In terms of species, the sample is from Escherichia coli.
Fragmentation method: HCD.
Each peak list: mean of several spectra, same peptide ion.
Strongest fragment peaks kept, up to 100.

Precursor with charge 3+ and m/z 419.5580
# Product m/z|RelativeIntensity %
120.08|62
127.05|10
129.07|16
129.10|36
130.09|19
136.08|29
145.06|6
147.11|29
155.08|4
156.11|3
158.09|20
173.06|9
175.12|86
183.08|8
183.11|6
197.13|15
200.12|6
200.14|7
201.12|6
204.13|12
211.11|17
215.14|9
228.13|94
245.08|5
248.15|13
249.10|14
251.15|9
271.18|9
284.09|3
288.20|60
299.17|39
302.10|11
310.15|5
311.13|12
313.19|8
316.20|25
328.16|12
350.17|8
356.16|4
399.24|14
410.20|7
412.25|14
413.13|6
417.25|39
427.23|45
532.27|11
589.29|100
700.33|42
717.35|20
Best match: VQAQIQGDEIR
Match confidence: firm, 99%
Elemental formula: C52H89N17O19
Calculated monoisotopic mass: 1255.6521 Da
Bonds covered: 9 of 10
Residues whose order the peaks leave open: V1-Q2
Assignments: 175.12 = y1; 288.20 = y2; 417.25 = y3; 532.27 = y4; 589.29 = y5; 717.35 = y6; 228.13 = b2; 299.17 = b3; 427.23 = b4; 158.09 = y1-NH3; 399.24 = y3-H2O; 200.12 = y3-H2O 2+; 700.33 = y6-NH3; 350.17 = y6-H2O 2+; 211.11 = b2-NH3; 410.20 = b4-NH3; 200.14 = a2; 271.18 = a3; 145.06 = internal-GD-CO; 173.06 = internal-GD; 245.08 = internal-DE; 284.09 = internal-GDE-H2O; 302.10 = internal-GDE; 313.19 = internal-AQI; 328.16 = internal-QAQ